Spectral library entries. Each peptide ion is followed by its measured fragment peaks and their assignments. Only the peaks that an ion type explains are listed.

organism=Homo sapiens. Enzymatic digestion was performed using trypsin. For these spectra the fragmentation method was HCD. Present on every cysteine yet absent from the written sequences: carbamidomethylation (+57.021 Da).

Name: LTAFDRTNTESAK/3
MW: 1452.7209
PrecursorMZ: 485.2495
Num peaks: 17
120.0805 31 imm F
129.1020 100 y1-H2O
130.0860 29 y1-NH3
147.1125 43 y1
187.1438 24 a2
200.1388 6 y2-H2O
215.1385 12 b2
218.1495 9 y2
305.1812 12 y3
453.7350 6 y8^2
511.2506 4 y9^2
584.7809 13 y10^2
620.3008 38 y11^2
670.8247 29 y12^2
750.3563 2 y7
1004.4539 4 y9-NH3
1168.5552 2 y10
Posterior probability: 99%

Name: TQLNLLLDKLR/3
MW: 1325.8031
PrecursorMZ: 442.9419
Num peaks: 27
175.1190 20 y1
200.1395 25 y3-NH3^2
228.1344 57 internal LN
230.1137 39 b2
288.2034 9 y2
322.7082 11 y5^2
341.2184 23 internal LNL
356.1925 4 internal QLN
379.2505 12 y6^2
416.2982 39 y3
435.7923 13 y7^2
484.3014 9 y8-NH3^2
492.8141 21 y8^2
514.2980 4 y4-NH3
531.3253 57 y4
549.3560 27 y9^2
570.3252 9 b5
604.3804 7 y10-H2O^2
604.8734 21 y10-NH3^2
627.3849 5 y5-NH3
644.4096 100 y5
740.4660 3 y6-NH3
757.4931 68 y6
870.5775 29 y7
967.5973 5 y8-NH3
984.6199 18 y8
1097.7047 1 y9
Posterior probability: 99%

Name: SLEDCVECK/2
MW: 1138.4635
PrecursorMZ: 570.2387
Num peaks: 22
129.1021 17 y1-H2O
133.0429 4 imm C(cam)
147.1127 7 y1
173.1282 100 a2
201.1232 22 b2
215.1388 3 internal LE-CO
243.1335 2 internal LE
276.0647 2 internal DC
289.1327 2 y2-H2O
307.1431 22 y2
330.1659 2 b3
387.0967 6 internal EDC-H2O
389.1485 2 internal CVE
405.1072 4 internal EDC
418.1751 10 y3-H2O
436.1855 11 y3
504.1754 3 internal EDCV
535.2539 6 y4
695.2838 12 y5
810.3112 20 y6
921.3437 9 y7-H2O
939.3537 38 y7
Posterior probability: 99%